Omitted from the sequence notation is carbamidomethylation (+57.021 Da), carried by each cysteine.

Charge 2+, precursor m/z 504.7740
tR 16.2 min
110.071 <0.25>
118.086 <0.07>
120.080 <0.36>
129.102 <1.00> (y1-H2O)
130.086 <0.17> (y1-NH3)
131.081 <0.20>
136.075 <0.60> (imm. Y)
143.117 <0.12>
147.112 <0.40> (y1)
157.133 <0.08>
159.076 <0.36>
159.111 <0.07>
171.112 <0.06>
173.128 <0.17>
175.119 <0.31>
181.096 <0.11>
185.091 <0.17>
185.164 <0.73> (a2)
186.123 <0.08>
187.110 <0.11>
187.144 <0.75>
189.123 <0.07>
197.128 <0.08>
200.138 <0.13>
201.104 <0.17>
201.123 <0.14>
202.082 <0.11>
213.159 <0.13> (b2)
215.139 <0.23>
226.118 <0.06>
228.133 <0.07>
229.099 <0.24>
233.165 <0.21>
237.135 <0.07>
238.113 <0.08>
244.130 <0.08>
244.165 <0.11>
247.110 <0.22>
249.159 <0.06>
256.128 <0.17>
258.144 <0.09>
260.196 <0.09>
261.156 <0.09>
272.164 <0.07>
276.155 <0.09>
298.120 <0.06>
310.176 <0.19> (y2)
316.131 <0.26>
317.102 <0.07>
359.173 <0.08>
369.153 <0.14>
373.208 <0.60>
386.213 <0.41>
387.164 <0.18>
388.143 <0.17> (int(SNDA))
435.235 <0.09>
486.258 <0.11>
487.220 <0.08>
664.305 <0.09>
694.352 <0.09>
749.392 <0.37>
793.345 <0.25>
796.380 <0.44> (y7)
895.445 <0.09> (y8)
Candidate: LVSNDAVYK
Posterior probability: 65%
Other possibilities: another sequence or form [35%]
Measured neutral mass: 1007.533 Da

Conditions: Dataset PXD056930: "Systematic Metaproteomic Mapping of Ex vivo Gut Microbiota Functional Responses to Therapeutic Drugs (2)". Recorded for this sample: organism: human gut metagenome; material: feces (ex vivo cultured gut microbiota). The sample was digested using trypsin. MS instrument: Orbitrap Exploris 480 | fragmentation: HCD.